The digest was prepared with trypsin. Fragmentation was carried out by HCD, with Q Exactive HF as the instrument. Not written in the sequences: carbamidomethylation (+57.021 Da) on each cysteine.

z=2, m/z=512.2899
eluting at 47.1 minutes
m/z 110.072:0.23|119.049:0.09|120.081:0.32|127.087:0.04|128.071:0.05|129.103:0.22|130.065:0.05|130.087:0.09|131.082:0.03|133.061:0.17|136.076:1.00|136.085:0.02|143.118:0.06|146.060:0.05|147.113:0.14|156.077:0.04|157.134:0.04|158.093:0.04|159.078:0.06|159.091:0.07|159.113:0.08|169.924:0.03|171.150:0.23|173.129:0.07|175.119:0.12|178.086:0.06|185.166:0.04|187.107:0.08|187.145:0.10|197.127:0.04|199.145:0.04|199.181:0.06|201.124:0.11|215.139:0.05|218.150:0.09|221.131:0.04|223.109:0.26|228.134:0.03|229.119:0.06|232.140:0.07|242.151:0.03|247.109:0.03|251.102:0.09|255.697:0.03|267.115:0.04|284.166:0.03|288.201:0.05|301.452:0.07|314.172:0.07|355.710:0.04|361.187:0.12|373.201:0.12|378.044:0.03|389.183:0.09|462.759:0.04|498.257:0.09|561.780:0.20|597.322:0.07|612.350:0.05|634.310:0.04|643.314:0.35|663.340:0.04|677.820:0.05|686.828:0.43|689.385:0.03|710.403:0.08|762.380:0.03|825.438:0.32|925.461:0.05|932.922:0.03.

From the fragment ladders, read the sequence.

At charge 2+, a precursor m/z of 512.2899 gives a neutral mass of 1022.565 Da.

y ions, from the C-terminus, starting at water plus a proton (19.018):
y1 175.119: +156.101 = R
y3 498.257: +323.138 = a gap that may be H + W (this step gives no order)
y4 597.322: +99.065 = V
y5 710.403: +113.081 = L/I
y6 825.438: +115.035 = D
From the end of the y ladder to the whole peptide (MH+): 198.13 = tentatively V + V

Start at 1.007 (a proton) and follow the b series from the N-terminus:
b2 199.145: +198.138 = tentatively V + V
b3 314.172: +115.027 = D

Together the steps give <198.138>DLV<323.138>R, with each open stretch written as its mass. Any L could be I.

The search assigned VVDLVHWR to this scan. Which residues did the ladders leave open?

VV weighs 198.137, for the gap of 198.138.
HW weighs 323.138, for the gap of 323.138.
Peptide mass: 1022.566 Da (calculated).

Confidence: 0.99
Assignments: 110.07 imm. H; 158.09 y1-NH3; 159.09 imm. W; 171.15 a2; 175.12 y1; 199.15 b2; 314.17 b3; 355.71 y5++; 462.76 y7++; 498.26 y3; 597.32 y4; 710.40 y5; 825.44 y6